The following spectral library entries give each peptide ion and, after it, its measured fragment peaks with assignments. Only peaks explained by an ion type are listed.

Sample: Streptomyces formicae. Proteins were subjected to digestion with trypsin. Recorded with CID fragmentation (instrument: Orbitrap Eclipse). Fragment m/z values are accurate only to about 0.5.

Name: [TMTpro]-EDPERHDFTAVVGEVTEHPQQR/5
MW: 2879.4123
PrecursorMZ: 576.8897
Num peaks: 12
427.26 258 y11+++
497.76 133 y8++
534.78 854 b6++ or b11+++
549.29 170 b2
567.83 591 b12+++
590.90 999 y10++
640.51 769 y11++
665.33 41 y5
689.84 132 y12++
751.86 278 b10++
775.89 67 y14++
801.40 400 b11++
How sure: almost certain, 99%

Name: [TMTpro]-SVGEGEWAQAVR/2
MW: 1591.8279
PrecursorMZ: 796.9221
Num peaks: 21
328.11 73 y3-NH3
392.19 498 b1
491.27 375 b2
677.36 735 b4
730.27 687 y6
734.35 124 b5
787.87 783 p-H2O++
859.41 83 y7
863.42 752 b6
916.47 866 y8
917.43 163 y8 isotope
1027.42 108 y9-H2O
1049.46 227 b7
1102.51 999 y10
1120.51 375 b8
1201.59 513 y11
1202.54 199 y11 isotope
1248.53 319 b9
1319.56 163 b10
1418.63 584 b11
1419.62 296 b11 isotope
How sure: almost certain, 99%

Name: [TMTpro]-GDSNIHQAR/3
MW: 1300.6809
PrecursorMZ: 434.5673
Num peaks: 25
175.04 69 y1
246.10 132 y2
256.11 359 y4++
312.60 237 y5++
330.65 81 b4-H2O++
356.20 38 y3-H2O
369.70 38 y6++
374.17 562 y3
375.18 88 y3 isotope
413.25 999 y7++
428.83 631 p-H2O+++
464.73 279 b6++
477.23 775 b2
478.29 123 b2 isotope
511.22 998 y4
512.24 186 y4 isotope
528.73 129 b7++
536.28 48 a3
564.42 251 b8++
624.34 61 y5
625.23 31 y5 isotope
678.29 738 b4
679.29 186 b4 isotope
791.45 244 b5
792.40 82 b5 isotope
How sure: almost certain, 99%